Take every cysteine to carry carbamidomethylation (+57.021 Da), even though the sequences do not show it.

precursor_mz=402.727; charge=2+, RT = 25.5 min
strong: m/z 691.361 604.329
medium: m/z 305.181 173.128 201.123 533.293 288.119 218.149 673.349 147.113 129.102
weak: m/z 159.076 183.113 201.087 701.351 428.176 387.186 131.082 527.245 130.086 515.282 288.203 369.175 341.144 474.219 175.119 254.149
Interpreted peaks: 691.361 (y7) | 604.329 (y6) | 305.181 (y3) | 173.128 (a2) | 201.123 (b2) | 533.293 (y5) | 288.119 (int(SAE)) | 218.149 (y2) | 673.349 (y7-H2O) | 147.113 (y1) | 129.102 (y1-H2O) | 159.076 (int(SA)) | 183.113 (b2-H2O) | 201.087 (int(AE)) | 387.186 (int(SAEV)) | 131.082 (int(SA-CO)) | 130.086 (y1-NH3) | 515.282 (y5-H2O) | 254.149 (b3-H2O)
Possible peptides:
1. ISAEVSAK - 99%
Calculated monoisotopic mass: 803.4389 Da
Cleavages seen: 6 of 7
Protein: Putative RNA-binding protein Luc7-like 1 (LUC7L, Q9NQ29)
Protein's organism: Homo sapiens
Observed mass: 803.439 Da

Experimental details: Sample source (organism): Homo sapiens. Precursors were fragmented using HCD.